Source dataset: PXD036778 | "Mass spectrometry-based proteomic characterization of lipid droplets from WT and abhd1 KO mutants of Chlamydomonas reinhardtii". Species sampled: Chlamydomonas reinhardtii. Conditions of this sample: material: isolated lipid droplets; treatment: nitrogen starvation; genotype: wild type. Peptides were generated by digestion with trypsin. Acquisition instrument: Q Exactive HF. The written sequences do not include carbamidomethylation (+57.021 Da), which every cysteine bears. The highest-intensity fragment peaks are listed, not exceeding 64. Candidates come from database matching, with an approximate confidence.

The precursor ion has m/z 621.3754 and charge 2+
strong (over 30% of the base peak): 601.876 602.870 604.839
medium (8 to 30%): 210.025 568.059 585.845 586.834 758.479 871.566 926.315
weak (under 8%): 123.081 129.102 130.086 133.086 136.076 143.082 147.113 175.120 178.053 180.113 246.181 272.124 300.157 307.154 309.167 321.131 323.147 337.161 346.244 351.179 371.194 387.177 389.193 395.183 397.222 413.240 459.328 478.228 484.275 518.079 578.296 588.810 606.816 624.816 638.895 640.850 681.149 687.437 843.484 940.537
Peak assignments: y1+ +K at 147.11, y3+ +AK at 346.24, y4+ +L at 459.33, y6+ +EV at 687.44, y7+ +A at 758.48, y8+ +L at 871.57, b2+ +AA at 143.08, b3+ +E at 272.12, b4+ +V at 371.19, b5+ +L at 484.28, y1-H2O+ at 129.10, y1-NH3+ at 130.09
First choice: AAEVLAEVLAKK - 0.90
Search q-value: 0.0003; From protein: ADP-ribosylglycohydrolase (CHLRE_11g477950v5, A0A2K3D8I0); Location: 222-233; Organism: Chlamydomonas reinhardtii; Residues whose order the peaks leave open: E7-V8, A10-K11